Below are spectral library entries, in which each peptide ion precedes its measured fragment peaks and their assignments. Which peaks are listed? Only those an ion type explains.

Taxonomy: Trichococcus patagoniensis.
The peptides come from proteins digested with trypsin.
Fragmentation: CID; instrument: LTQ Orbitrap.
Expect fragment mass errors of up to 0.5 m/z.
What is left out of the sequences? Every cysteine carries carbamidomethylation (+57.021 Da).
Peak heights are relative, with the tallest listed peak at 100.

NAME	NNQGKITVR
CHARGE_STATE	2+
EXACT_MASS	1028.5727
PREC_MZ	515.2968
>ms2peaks
175.12,4 = y1
211.13,4 = b2-H2O
375.40,14 = y3
458.50,9 = y8²⁺
488.34,27 = y4
489.19,8 = y4 iso1
506.73,100 = parent-H2O²⁺
673.28,22 = y6
801.46,6 = y7
855.36,5 = b8
$$$$
How sure: near certain